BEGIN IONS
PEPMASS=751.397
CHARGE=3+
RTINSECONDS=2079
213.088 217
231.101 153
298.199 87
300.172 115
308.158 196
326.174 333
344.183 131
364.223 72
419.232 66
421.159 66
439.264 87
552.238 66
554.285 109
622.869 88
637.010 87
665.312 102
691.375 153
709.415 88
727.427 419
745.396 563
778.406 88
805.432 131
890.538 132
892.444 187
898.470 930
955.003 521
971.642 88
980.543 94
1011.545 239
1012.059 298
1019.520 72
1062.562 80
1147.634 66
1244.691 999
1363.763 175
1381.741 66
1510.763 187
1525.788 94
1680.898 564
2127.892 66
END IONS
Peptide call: ETLLDAVEHPEKYPQLTIR
Match probability: 0.99
Chemical formula: C101H162N26O32
Theoretical neutral mass: 2251.1848 Da
Intensity explained: 80%
Backbone bonds with an ion: 10 of 18
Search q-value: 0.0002
Protein match: Autonomous glycyl radical cofactor (grcA, A6TCJ1)
Protein positions: 81-99
Organism: Klebsiella pneumoniae
Residues the ladder does not order: E1-T2, E11-Y13, P14-R19
Marked peaks: b2-H2O 213.088; b2 231.101; b3-H2O 326.174; b3 344.183; y6++ 364.223; b4-H2O 439.264; b5-H2O 554.285; y16+++ 637.010; y11++ 691.375; y6-H2O 709.415; y6 727.427; precursor-H2O+++ 745.396; y13++ 805.432; y15++ 898.470; y16++ 955.003; y17++ 1011.545; y17++ M+1 1012.059; y9 1147.634; y10 1244.691; y11-H2O 1363.763; y11 1381.741; y12 1510.763; y14 1680.898

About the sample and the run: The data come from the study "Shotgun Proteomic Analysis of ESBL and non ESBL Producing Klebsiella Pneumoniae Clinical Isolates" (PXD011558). The sample under study is from Klebsiella pneumoniae subsp. pneumoniae KP5-1. Shotgun proteomics of clinical Klebsiella pneumoniae isolates, comparing isolates that produce extended-spectrum beta-lactamase (ESBL) with non-producers. The digest was prepared with trypsin. Which instrument? TripleTOF 5600.